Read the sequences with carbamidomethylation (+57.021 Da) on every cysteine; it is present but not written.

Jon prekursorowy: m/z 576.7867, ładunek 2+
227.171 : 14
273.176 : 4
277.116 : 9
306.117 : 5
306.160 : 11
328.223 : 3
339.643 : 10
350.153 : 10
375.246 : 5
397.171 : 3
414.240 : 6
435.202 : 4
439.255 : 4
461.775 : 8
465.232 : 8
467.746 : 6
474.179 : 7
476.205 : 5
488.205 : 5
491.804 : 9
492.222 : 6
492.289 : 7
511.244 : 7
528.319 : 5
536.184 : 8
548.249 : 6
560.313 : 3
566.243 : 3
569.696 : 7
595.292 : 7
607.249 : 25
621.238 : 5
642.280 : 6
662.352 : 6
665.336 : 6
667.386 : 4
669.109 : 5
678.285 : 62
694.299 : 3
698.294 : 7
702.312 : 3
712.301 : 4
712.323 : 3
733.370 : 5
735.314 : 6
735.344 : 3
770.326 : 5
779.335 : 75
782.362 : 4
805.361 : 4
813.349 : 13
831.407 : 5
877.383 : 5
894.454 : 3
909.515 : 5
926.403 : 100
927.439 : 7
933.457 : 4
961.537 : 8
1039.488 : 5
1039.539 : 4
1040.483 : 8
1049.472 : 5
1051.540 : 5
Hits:
1. ILFTADADMR (prob. 99%)
Explained intensity: 52%; Bond coverage: 7 of 9; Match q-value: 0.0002; Species: Caulobacter vibrioides; Precursor neutral mass: 1151.559 Da; Residues the ladder does not order: A7-D8, M9-R10
Explained peaks: y8 = 926.403, y7 = 779.335, y6 = 678.285, y5 = 607.249, b2 = 227.171, y2 = 306.160, y6^2 = 339.643, y9-H2O^2 = 511.244, y4 = 492.222, b5-H2O = 528.319, y9 = 1039.488

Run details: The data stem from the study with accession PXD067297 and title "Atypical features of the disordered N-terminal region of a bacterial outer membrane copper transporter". Sample origin: Caulobacter vibrioides NA1000. Peptides were generated by digestion with trypsin. The mass spectrometer was timsTOF Pro.